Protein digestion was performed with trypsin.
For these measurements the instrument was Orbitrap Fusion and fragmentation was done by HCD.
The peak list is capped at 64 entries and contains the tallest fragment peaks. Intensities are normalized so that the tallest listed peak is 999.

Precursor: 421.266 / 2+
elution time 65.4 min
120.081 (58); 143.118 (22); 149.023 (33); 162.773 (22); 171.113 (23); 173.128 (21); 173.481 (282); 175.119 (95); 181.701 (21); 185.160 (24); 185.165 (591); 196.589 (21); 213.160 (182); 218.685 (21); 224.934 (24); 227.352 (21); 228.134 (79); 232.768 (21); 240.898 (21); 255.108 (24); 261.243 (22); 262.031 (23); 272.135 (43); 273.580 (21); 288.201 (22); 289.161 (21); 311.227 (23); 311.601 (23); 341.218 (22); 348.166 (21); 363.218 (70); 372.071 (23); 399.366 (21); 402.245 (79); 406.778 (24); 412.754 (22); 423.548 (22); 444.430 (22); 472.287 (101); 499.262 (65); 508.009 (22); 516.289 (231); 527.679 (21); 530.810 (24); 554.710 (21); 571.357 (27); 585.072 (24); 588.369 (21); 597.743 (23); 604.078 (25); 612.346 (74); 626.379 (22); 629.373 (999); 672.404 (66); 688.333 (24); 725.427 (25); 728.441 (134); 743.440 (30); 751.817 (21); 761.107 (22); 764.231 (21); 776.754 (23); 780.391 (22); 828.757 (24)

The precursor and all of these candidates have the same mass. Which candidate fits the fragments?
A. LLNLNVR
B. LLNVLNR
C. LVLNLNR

C

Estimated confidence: near certain, 99%
Interpreted peaks: 175.119 y1; 185.165 a2; 213.160 b2; 228.134 int LN; 272.135 y2-NH3; 289.161 y2; 341.218 int LNL; 402.245 y3; 412.754 parent-NH3²⁺; 499.262 y4-NH3; 516.289 y4; 612.346 y5-NH3; 629.373 y5; 728.441 y6